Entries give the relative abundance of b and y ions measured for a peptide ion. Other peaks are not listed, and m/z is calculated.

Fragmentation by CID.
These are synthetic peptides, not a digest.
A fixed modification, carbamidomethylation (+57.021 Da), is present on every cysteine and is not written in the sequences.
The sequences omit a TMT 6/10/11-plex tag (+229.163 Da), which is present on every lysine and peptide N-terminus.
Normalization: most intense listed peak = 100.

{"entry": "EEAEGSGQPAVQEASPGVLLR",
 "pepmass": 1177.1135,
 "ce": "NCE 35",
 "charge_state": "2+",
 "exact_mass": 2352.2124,
 "ions": {"359.213": [5, "b1"],"401.287": [1, "y3"],"488.255": [17, "b2"],"557.377": [2, "y5"],"559.292": [12, "b3"],"654.430": [23, "y6"],"688.335": [27, "b4"],"741.462": [13, "y7"],"745.357": [11, "b5"],"804.939": [1, "y16++"],"812.499": [26, "y8"],"832.389": [15, "b6"],"833.450": [3, "y17++"],"889.410": [13, "b7"],"941.541": [15, "y9"],"1017.469": [87, "b8"],"1069.600": [26, "y10"],"1114.521": [3, "b9"],"1185.558": [10, "b10"],"1239.706": [5, "y12"],"1284.627": [19, "b11"],"1336.758": [100, "y13"],"1412.686": [8, "b12"],"1464.817": [4, "y14"],"1521.838": [16, "y15"],"1541.728": [12, "b13"],"1608.870": [7, "y16"],"1612.765": [7, "b14"],"1665.892": [25, "y17"],"1699.797": [12, "b15"],"1794.934": [6, "y18"],"1796.850": [1, "b16"],"1865.972": [8, "y19"],"1952.940": [2, "b18"],"1995.014": [4, "y20"]}}

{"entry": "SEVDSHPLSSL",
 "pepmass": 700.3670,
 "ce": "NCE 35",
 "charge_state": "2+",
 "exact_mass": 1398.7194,
 "ions": {"306.166": [3, "y3"],"317.202": [1, "b1"],"419.250": [3, "y4"],"428.214": [1, "y8++"],"442.719": [29, "b6++"],"446.245": [3, "b2"],"477.748": [1, "y9++"],"491.246": [16, "b7++"],"516.303": [68, "y5"],"542.269": [1, "y10++"],"545.313": [2, "b3"],"547.788": [54, "b8++"],"591.304": [42, "b9++"],"634.820": [20, "b10++"],"653.362": [3, "y6"],"660.340": [66, "b4"],"740.394": [24, "y7"],"747.372": [18, "b5"],"855.421": [3, "y8"],"884.431": [100, "b6"],"954.489": [2, "y9"]}}

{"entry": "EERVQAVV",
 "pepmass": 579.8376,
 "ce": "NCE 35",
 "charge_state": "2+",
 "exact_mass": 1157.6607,
 "ions": {"217.155": [3, "y2"],"359.213": [18, "b1"],"372.216": [7, "b4++"],"400.735": [2, "y7++"],"416.250": [1, "y4"],"436.245": [22, "b5++"],"471.764": [98, "b6++"],"488.255": [15, "b2"],"515.319": [5, "y5"],"521.298": [100, "b7++"],"644.357": [7, "b3"],"671.420": [13, "y6"],"743.425": [4, "b4"],"800.462": [22, "y7"],"871.484": [4, "b5"],"942.521": [11, "b6"],"1041.589": [3, "b7"]}}